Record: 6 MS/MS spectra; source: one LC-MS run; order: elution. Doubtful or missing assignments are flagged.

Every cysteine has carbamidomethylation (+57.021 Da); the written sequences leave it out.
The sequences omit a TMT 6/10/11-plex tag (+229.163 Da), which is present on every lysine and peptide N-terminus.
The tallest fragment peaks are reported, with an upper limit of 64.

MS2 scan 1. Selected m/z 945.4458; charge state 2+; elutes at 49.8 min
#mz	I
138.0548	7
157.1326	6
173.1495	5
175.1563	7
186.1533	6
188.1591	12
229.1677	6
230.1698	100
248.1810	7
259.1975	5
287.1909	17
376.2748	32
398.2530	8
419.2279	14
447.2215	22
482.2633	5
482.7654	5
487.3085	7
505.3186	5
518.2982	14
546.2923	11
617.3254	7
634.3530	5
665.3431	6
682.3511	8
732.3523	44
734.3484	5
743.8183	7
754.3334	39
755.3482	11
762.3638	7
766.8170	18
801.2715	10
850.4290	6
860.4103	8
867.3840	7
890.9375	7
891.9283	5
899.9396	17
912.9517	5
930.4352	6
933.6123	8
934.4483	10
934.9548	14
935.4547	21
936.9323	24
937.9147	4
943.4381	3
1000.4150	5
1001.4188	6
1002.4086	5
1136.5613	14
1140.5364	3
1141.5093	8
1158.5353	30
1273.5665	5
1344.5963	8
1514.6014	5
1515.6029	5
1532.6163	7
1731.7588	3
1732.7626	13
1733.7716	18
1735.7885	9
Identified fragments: nothing assigned
Putative peptide: no confident match
Precursor neutral mass: 1888.877 Da

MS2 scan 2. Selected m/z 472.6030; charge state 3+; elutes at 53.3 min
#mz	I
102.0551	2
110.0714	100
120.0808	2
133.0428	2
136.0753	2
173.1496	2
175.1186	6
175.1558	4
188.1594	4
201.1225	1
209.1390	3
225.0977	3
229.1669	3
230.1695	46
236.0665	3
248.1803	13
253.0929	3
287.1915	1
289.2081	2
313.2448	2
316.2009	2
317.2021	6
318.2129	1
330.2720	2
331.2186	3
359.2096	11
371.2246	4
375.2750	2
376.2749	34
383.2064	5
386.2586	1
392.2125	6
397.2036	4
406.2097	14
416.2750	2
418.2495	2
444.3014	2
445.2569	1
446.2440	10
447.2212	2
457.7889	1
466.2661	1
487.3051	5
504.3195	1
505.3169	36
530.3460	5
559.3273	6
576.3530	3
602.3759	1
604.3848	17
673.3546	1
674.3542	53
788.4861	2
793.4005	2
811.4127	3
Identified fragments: y1 (376.27) | y2 (505.32) | y3 (604.38) | y4++ (371.22) | b1 (317.20) | b2 (446.24) | b3 (559.33) | b4 (674.35) | b5 (811.41) | b5++ (406.21) | y2-H2O (487.31) | b5-H2O (793.40) | b5-H2O++ (397.20) | a1 (289.21) | a2 (418.25) | p-H2O+++ (466.27) | int(DH-CO) (225.10) | int(DH) (253.09) | immonium E (102.06) | immonium H (110.07) | tag ion (230.17)
Putative peptide: SELDHVEK selected as M+1
Match confidence: 0.99
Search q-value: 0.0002; Precursor neutral mass: 1414.787 Da (M+1 peak)

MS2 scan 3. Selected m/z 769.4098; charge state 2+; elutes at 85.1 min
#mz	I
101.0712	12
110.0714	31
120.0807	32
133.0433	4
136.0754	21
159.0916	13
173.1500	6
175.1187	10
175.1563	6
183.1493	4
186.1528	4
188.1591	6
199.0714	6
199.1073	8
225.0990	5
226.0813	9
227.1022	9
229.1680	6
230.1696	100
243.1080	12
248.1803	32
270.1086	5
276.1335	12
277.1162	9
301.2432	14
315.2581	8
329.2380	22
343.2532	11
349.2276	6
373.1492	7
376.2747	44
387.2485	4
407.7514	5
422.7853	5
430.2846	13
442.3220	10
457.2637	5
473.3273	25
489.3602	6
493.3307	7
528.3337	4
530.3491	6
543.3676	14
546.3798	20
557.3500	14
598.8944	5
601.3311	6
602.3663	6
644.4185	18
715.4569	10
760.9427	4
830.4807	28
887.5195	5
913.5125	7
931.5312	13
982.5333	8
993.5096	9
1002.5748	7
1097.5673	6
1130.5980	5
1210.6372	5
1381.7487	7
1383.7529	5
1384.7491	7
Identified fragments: b1 (343.25) | b2 (430.28) | b3 (543.37) | b4 (644.42) | b5 (715.46) | b6 (830.48) | b7 (931.53) | b8 (1002.57) | y2-H2O (276.13) | y2-NH3 (277.12) | b7-H2O (913.51) | a1 (315.26) | immonium Q (101.07) | immonium F (120.08) | tag ion (230.17)
Putative peptide: ISITADTAQNQF
Match confidence: 0.90
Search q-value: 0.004; Precursor neutral mass: 1536.805 Da

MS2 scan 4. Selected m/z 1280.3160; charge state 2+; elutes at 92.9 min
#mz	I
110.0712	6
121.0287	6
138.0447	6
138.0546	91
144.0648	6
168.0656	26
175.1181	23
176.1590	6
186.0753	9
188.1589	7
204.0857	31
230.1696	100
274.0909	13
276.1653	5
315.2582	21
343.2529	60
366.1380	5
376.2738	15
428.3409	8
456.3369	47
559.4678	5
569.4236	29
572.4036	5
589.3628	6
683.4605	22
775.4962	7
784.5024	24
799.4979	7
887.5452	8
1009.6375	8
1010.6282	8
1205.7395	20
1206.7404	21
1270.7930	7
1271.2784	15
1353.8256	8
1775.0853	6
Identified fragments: y1 (175.12) | y2 (276.17) | y5 (589.36) | y7 (799.50) | y9 (1009.64) | y11 (1205.74) | y14++ (887.55) | b1 (343.25) | b2 (456.34) | b3 (569.42) | b4 (683.46) | b5 (784.50) | a1 (315.26) | a2 (428.34) | p-NH3++ (1270.79) | tag ion (230.17) | y11 isotope (1206.74)
Putative peptide: LIINTPNKPVPLPITVITR selected as M+2
Match confidence: 0.95
Close rivals: LIINTPN(deam)KPVPLPITVITR selected as M+1 (prob. 0.05)
A deamidated peptide is hard to tell from a heavier isotope of the unmodified one.
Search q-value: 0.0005; Precursor neutral mass: 2558.617 Da (M+2 peak)

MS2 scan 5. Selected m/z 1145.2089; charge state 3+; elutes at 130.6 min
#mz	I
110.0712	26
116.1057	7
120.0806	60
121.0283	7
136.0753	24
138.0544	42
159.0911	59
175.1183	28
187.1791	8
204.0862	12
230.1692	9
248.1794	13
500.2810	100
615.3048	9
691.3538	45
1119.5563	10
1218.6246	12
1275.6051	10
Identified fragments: y1 (175.12) | y4 (500.28) | y5 (615.30) | b4 (691.35) | b8 (1119.56) | b9 (1218.62) | immonium F (120.08) | immonium Y (136.08) | immonium W (159.09) | tag ion (230.17)
Putative peptide: QGFEPPSFVGWFLGWDDSYWSVDPLDR selected as M+2
Match confidence: 0.60
Precursor neutral mass: 3432.605 Da (M+2 peak)

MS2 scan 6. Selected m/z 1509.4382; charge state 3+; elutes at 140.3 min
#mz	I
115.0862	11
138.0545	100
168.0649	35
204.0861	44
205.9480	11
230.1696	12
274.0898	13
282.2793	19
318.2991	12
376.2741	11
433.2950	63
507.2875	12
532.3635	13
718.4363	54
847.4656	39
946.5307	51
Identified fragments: y1 (376.27) | y2 (433.30) | y3 (532.36) | b4 (718.44) | b5 (847.47) | b6 (946.53) | tag ion (230.17)
Putative peptide: FVIEEVPGELMQEDLATDDVMLLDTWDQVFVWVGK selected as M+1
Match confidence: 0.60
Precursor neutral mass: 4525.293 Da (M+1 peak)

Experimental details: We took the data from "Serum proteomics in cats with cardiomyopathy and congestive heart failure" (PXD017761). The origin of the sample is Felis catus. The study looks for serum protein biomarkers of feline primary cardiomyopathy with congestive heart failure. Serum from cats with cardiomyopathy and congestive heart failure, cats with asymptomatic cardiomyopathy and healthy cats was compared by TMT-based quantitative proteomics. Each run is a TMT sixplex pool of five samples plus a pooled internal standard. Sample conditions: material: serum. Proteolysis was carried out with trypsin. For these measurements the instrument was Q Exactive.